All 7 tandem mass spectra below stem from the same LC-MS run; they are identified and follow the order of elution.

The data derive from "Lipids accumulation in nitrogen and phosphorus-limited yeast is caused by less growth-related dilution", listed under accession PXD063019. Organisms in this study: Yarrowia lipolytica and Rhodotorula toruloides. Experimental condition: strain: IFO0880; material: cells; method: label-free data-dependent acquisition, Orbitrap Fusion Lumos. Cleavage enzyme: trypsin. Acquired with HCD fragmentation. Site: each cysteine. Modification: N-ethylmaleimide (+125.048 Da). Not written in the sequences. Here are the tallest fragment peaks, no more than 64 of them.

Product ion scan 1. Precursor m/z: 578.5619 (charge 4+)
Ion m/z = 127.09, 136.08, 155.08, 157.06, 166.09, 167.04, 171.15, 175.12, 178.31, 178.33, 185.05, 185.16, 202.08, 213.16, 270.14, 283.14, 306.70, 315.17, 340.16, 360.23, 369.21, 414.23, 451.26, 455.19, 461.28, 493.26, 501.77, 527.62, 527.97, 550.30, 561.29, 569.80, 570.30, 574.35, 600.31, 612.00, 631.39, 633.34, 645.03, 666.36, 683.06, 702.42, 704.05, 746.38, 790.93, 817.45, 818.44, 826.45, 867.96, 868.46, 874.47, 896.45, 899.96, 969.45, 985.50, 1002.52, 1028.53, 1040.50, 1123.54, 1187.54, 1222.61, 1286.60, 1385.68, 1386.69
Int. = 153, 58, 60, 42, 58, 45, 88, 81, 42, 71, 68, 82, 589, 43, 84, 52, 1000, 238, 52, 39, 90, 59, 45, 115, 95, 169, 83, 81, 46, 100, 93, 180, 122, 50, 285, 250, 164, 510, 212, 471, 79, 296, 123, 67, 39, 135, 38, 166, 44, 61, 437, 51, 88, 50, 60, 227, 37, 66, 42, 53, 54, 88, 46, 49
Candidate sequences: {"SNIVVM[Oxidation]AATNRPNSIDPALRR": "fairly high, 90%"}
Calculated monoisotopic mass: 2310.2226 Da
Bond coverage: 8 of 20
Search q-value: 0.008
What each peak is: y(1) +R at 175.12, y(5)^2+ at 306.70, y(14)^2+ at 790.93, y(14)^3+ at 527.62, y(15)^2+ +A at 826.45, y(16)^2+ +M[Oxidation] at 899.96, y(16)^3+ at 600.31, y(17)^3+ +V at 633.34, y(18)^3+ +V at 666.36, y(19)^3+ +I at 704.05, b(2) +SN at 202.08, b(3) +I at 315.17, b(4) +V at 414.23, y(15)-H2O^2+ at 817.45, b(2)-NH3 at 185.05, IV-CO internal at 185.16, IV internal at 213.16

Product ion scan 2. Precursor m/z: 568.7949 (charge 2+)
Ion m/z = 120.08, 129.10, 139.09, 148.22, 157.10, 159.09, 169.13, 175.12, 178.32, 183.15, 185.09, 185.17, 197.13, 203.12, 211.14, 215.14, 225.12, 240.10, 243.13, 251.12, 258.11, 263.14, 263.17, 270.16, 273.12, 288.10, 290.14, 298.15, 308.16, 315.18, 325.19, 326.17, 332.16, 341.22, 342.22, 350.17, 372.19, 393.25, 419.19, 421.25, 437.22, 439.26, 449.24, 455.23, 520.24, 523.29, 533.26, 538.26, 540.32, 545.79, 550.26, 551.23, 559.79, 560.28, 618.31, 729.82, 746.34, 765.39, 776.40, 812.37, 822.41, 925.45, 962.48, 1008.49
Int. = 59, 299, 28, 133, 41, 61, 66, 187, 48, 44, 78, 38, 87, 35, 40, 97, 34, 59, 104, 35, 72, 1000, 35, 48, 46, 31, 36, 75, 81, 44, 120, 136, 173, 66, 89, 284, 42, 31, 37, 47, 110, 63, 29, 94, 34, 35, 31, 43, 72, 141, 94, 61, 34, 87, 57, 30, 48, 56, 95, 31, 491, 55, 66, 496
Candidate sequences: {"KWGFTNLDR": "fairly high, 95%"}
Calculated monoisotopic mass: 1135.5774 Da
Bond coverage: 6 of 8
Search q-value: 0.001
What each peak is: y(1) +R at 175.12, y(2) +D at 290.14, y(5) +TNL at 618.31, y(6) +F at 765.39, y(7) +G at 822.41, y(8) +W at 1008.49, b(2) +KW at 315.18, b(8) at 962.48, y(2)-NH3 at 273.12, b(2)-NH3 at 298.15, parent-H2O^2+ at 559.79, parent-NH3^2+ at 560.28, imm. F at 120.08, imm. W at 159.09

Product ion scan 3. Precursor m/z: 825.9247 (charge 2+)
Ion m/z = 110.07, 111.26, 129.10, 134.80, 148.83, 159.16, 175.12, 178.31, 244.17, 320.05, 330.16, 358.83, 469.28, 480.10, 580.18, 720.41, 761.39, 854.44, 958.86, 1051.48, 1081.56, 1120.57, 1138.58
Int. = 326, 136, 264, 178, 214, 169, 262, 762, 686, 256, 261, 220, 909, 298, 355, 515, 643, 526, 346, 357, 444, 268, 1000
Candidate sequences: {"GVEGGLGGGIGNDVPQPK": "fairly high, 90%"}
Calculated monoisotopic mass: 1649.8373 Da
Bond coverage: 5 of 17
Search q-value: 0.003
What each peak is: y(2) +PK at 244.17, y(4) +PQ at 469.28, y(11) at 1081.56, y(12) +G at 1138.58, b(11) at 854.44, y(12)-H2O at 1120.57, a(2) at 129.10

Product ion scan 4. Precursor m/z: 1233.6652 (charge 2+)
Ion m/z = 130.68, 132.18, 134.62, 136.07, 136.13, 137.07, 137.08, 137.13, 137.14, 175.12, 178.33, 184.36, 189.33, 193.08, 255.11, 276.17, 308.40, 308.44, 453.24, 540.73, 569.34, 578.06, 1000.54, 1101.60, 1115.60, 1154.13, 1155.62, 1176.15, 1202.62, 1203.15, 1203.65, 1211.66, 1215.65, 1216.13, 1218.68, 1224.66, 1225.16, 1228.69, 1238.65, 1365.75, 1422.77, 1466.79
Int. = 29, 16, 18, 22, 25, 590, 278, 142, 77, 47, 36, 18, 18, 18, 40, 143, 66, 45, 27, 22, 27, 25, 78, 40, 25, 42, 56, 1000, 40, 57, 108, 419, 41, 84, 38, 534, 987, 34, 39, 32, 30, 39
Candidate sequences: {"DRVVVATSSSLLHTPVTLANETR": "fairly high, 90%"}
Calculated monoisotopic mass: 2465.3238 Da
Bond coverage: 8 of 22
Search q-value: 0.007
What each peak is: y(1) +R at 175.12, y(2) +T at 276.17, y(9) at 1000.54, y(10) +T at 1101.60, y(11) +H at 1238.65, y(22)^2+ at 1176.15, b(5) at 569.34, b(11) at 1115.60, b(12) +L at 1228.69, b(13) +H at 1365.75, b(14) +T at 1466.79, b(2)-NH3 at 255.11, b(4)-NH3 at 453.24, b(12)-NH3 at 1211.66, parent-H2O^2+ at 1224.66, parent-NH3^2+ at 1225.16

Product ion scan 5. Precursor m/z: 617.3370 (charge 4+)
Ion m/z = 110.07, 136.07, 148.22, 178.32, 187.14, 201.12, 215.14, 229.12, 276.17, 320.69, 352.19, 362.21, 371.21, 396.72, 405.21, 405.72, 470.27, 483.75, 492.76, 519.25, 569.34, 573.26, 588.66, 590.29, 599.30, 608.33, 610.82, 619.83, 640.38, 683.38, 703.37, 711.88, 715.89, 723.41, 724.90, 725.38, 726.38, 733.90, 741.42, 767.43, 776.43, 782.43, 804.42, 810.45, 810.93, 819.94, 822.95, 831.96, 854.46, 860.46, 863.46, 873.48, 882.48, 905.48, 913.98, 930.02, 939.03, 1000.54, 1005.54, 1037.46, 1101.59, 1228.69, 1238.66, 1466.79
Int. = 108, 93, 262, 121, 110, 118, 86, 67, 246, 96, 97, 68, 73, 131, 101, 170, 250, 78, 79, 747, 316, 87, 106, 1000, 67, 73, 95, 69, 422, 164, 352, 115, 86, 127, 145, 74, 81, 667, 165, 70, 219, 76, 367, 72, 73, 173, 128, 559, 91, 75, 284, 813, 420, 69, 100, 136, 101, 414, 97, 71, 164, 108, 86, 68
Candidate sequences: {"DRVVVATSSSLLHTPVTLANETR": "high, 99%"}
Calculated monoisotopic mass: 2465.3238 Da
Bond coverage: 16 of 22
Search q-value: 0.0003
What each peak is: y(2) +TR at 276.17, y(3) +E at 405.21, y(4) +N at 519.25, y(5) +A at 590.29, y(6) +L at 703.37, y(6)^2+ at 352.19, y(7) +T at 804.42, y(9) +PV at 1000.54, y(10) +T at 1101.59, y(11) +H at 1238.66, y(11)^2+ at 619.83, y(14)^2+ +SLL at 776.43, y(15)^2+ +S at 819.94, y(16)^2+ +S at 863.46, y(17)^2+ +T at 913.98, b(4) at 470.27, b(5) +V at 569.34, b(6) +A at 640.38, b(6)^2+ at 320.69, b(7) +T at 741.42, b(7)^2+ at 371.21, b(12) at 1228.69, b(13)^2+ +H at 683.38, b(14) +T at 1466.79, b(14)^2+ at 733.90, b(15)^2+ +P at 782.43, b(16)^2+ +V at 831.96, b(17)^2+ +T at 882.48, b(17)^3+ at 588.66, b(18)^2+ +L at 939.03, y(5)-NH3 at 573.26, y(11)-H2O^2+ at 610.82, y(15)-H2O^2+ at 810.93, b(7)-H2O at 723.41, b(7)-H2O^2+ at 362.21, b(8)-H2O at 810.45, b(8)-H2O^2+ at 405.72, b(10)-H2O^2+ at 492.76, b(14)-H2O^2+ at 724.90, b(14)-NH3^2+ at 725.38, b(16)-H2O^2+ at 822.95, b(17)-H2O^2+ at 873.48, b(18)-H2O^2+ at 930.02, TL-CO internal at 187.14, SL internal at 201.12, TL internal at 215.14, imm. H at 110.07

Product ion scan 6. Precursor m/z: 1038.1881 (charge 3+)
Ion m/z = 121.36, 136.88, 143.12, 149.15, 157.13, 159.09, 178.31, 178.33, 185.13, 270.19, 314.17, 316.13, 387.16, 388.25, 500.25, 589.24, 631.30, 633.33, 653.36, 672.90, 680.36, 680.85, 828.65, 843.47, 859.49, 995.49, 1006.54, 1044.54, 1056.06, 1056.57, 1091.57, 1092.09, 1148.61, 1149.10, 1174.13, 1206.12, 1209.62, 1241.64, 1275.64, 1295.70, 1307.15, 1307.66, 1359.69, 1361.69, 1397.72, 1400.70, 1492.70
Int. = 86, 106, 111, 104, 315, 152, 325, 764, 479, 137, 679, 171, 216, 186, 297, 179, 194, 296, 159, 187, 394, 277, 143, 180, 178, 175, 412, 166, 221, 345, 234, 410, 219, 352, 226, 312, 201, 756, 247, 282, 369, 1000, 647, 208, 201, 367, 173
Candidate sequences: {"LAEWMADNAVTVTHLTPAM[Oxidation]GQLLSAQATR": "fairly high, 90%"}
Calculated monoisotopic mass: 3111.5481 Da
Bond coverage: 12 of 28
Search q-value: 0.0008
What each peak is: y(6) at 633.33, y(8) +LL at 859.49, y(13) at 1359.69, y(13)^2+ at 680.36, y(19)^2+ at 1006.54, y(20)^2+ +V at 1056.06, y(21)^2+ +A at 1091.57, y(22)^2+ +N at 1148.61, y(23)^2+ +D at 1206.12, y(24)^2+ +A at 1241.64, y(25)^2+ +M at 1307.15, b(2) +LA at 185.13, b(3) +E at 314.17, b(4) +W at 500.25, b(5) +M at 631.30, y(13)-CH4SO at 1295.70, y(23)-CH4SO^2+ at 1174.13, b(24)-NH3^2+ at 1275.64, a(2) at 157.13, EW internal at 316.13, AEW internal at 387.16, imm. W at 159.09, y(20)^2+ iso1 at 1056.57, y(25)^2+ iso1 at 1307.66

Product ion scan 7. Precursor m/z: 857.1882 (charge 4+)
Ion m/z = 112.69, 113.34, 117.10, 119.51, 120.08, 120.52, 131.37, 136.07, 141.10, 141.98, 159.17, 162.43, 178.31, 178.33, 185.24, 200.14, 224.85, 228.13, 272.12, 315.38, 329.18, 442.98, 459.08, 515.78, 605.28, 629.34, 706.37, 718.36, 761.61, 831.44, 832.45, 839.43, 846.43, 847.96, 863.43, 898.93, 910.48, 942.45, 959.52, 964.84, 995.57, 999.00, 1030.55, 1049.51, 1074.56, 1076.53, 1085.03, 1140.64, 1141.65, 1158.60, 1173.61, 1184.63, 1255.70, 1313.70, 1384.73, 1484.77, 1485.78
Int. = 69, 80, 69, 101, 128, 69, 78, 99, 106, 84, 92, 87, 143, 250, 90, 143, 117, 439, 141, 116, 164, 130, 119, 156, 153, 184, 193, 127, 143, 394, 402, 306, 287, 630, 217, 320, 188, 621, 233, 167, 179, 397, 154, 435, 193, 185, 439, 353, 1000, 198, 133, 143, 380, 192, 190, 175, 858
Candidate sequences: {"RAITTSSEIAQVATISANGDEHVGNLIAQAMEK": "fairly high, 90%"}
Calculated monoisotopic mass: 3424.7256 Da
Bond coverage: 12 of 32
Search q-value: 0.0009
What each peak is: y(10) at 1074.56, y(11) +V at 1173.61, y(16)^2+ at 863.43, y(17)^2+ +A at 898.93, y(18)^2+ +S at 942.45, y(19)^2+ +I at 999.00, y(20)^2+ +T at 1049.51, y(21)^2+ +A at 1085.03, b(8) at 846.43, b(9) +I at 959.52, b(10) +A at 1030.55, b(10)^2+ at 515.78, b(11) +Q at 1158.60, b(12)^2+ +V at 629.34, y(21)-NH3^2+ at 1076.53